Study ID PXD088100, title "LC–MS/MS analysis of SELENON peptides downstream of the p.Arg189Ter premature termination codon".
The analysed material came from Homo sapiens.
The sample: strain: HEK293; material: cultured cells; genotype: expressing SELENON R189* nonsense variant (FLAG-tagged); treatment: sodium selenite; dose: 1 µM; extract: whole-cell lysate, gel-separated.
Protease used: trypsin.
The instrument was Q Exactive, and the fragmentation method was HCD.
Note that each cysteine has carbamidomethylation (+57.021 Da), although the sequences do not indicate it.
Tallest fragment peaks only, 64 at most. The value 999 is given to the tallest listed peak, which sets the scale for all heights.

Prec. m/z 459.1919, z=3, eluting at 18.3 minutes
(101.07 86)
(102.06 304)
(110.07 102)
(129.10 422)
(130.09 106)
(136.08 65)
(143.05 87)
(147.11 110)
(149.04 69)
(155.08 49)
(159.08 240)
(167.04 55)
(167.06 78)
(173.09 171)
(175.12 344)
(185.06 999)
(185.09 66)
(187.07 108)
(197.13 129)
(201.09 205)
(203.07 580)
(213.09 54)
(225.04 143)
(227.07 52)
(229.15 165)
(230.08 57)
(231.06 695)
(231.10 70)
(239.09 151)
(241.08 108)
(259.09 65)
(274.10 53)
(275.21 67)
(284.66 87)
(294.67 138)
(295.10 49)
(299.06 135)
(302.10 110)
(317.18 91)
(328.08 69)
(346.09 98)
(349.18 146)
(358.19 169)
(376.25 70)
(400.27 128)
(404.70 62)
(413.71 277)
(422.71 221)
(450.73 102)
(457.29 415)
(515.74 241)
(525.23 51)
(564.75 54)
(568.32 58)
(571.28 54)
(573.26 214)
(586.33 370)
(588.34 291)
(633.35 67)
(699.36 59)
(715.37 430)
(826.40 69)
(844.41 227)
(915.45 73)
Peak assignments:
ion	m/z
imm. E	102.06
int GP	155.08
int DA-CO	159.08
int AE-CO	173.09
y1	175.12
int DA	187.07
int AE	201.09
a2	203.07
y4++	229.15
b2	231.06
int EE-CO	231.10
int EE-H2O	241.08
int EE	259.09
y5-H2O++	284.66
int DDA	302.10
b3-H2O	328.08
b3	346.09
y6-H2O++	349.18
y6++	358.19
y3	400.27
y7-H2O++	413.71
y7++	422.71
y4	457.29
y9++	515.74
y10-NH3++	564.75
y5-H2O	568.32
y10++	573.26
y5	586.33
y6	715.37
y7-H2O	826.40
y7	844.41
y8	915.45
ID: DDDDAEEEGPKR [near certain, 99%]
PTMs: none
Intensity explained: 61%
Backbone bonds with an ion: 9 of 11
Source protein: Ribosome quality control complex subunit TCF25 (TCF25, Q9BQ70)
Residues: 30-41
Neutral mass: 1374.554 Da